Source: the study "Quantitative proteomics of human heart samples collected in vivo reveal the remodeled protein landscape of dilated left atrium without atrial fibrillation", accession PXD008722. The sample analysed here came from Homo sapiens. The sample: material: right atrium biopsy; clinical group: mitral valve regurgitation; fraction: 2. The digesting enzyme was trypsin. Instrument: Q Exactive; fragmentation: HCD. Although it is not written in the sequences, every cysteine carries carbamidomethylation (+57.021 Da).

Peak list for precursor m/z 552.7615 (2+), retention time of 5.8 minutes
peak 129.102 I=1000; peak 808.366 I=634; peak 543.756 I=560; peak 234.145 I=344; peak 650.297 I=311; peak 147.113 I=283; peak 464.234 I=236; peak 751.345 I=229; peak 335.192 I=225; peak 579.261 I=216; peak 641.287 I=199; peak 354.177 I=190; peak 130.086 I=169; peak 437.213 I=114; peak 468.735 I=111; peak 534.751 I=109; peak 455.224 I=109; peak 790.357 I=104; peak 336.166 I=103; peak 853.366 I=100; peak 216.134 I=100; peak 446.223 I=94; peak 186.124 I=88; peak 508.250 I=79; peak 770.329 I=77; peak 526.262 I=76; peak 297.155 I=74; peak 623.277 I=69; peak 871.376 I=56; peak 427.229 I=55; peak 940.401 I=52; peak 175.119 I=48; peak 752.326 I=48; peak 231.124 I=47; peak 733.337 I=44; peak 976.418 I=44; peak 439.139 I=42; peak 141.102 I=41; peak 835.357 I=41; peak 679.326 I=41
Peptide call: (-17.03)-QGKGTADETSK (99%)
Modifications: cyclisation to pyroglutamate on the N-terminus
Calculated mass: 1103.5095 Da
Precursor error: -0.9 ppm
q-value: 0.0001
Protein match: AP-2 complex subunit mu (AP2M1, Q96CW1)
Taxon: Homo sapiens
Measured neutral mass: 1103.508 Da
Order not fixed by the main ion series: Q1-G2
Fragment annotation: 129.102 = y1-H2O, 808.366 = y8, 543.756 = precursor-H2O++, 234.145 = y2, 650.297 = y6, 147.113 = y1, 464.234 = y4, 751.345 = y7, 335.192 = y3, 579.261 = y5, 641.287 = b7, 354.177 = b4, 130.086 = y1-NH3, 437.213 = b5-H2O, 468.735 = y9++, 455.224 = b5, 790.357 = y8-H2O, 336.166 = b4-H2O, 853.366 = b9-H2O, 216.134 = y2-H2O, 446.223 = y4-H2O, 186.124 = int. GK, 508.250 = b6-H2O, 770.329 = b8, 526.262 = b6, 297.155 = b3, 623.277 = b7-H2O, 871.376 = b9, 427.229 = a5, 940.401 = b10-H2O, 752.326 = b8-H2O, 733.337 = y7-H2O